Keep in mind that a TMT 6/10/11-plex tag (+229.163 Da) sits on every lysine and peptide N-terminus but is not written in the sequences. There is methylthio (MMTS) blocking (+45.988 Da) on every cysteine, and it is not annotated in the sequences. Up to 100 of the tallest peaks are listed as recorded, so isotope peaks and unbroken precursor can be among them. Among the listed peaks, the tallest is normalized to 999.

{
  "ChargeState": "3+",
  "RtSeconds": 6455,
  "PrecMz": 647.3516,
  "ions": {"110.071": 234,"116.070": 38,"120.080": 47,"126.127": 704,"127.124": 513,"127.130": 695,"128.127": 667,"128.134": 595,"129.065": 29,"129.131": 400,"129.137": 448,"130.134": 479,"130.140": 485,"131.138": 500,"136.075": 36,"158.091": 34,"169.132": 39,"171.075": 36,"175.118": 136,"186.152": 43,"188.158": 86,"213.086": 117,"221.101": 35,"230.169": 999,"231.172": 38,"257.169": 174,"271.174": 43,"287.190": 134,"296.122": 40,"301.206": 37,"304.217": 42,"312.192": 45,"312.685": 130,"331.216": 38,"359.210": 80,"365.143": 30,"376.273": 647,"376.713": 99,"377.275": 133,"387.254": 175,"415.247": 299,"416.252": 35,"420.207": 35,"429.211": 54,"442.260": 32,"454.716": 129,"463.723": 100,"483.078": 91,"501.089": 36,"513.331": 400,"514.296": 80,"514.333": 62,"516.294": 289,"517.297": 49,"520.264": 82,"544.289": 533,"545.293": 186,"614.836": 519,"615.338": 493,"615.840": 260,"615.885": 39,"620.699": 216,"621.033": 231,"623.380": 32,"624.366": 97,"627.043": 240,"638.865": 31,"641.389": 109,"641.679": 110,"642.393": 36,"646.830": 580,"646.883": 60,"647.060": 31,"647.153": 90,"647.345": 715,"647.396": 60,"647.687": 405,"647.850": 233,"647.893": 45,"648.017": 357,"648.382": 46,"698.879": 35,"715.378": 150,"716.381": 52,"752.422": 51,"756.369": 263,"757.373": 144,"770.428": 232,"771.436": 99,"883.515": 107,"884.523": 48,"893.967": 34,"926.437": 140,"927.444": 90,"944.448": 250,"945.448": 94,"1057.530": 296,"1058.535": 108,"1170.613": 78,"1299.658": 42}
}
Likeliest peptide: GQEPDTSLLEQHK
P(correct): 99%
Other contenders: none
Precursor error: -4.5 ppm | Intensity explained: 66% | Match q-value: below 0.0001 | Species: Rattus norvegicus | Stretches of unproven order: P4-D5, T6-S7
Peak assignments: immonium H (110.071); reporter (126.127); reporter (127.124); reporter (127.130); reporter (128.127); reporter (128.134); reporter (129.131); reporter (129.137); reporter (130.134); reporter (130.140); reporter (131.138); int PD (213.086); cleaved tag (230.169); cleaved tag M+1 (231.172); y2++ (257.169); b1+ (287.190); y3-NH3++ (312.685); y1+ (376.273); y4-H2O++ (376.713); y1+ M+1 (377.275); a2+ (387.254); b2+ (415.247); b2+ M+1 (416.252); y5++ (442.260); y2+ (513.331); y2+ M+1 (514.333); a3+ (516.294); a3+ M+1 (517.297); b3+ (544.289); b3+ M+1 (545.293); y3-H2O+ (623.380); y3-NH3+ (624.366); y3+ (641.389); prec-NH3+++ (641.679); y3+ M+1 (642.393); y10++ (698.879); y4-H2O+ (752.422); b5+ (756.369); b5+ M+1 (757.373); y4+ (770.428); y4+ M+1 (771.436); y5+ (883.515); y5+ M+1 (884.523); b7-H2O+ (926.437); b7-H2O+ M+1 (927.444); b7+ (944.448); b7+ M+1 (945.448); b8+ (1057.530); b8+ M+1 (1058.535); b9+ (1170.613); b10+ (1299.658)

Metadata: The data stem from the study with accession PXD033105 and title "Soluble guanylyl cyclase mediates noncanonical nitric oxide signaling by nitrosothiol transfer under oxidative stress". Species in the dataset: Mus musculus and Rattus norvegicus. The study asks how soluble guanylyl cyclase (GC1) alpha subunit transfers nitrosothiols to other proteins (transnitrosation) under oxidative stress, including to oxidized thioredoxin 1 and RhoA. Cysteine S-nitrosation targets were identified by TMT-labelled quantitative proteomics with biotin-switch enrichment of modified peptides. Proteolytic enzyme: trypsin. The measurements were made on Q Exactive HF.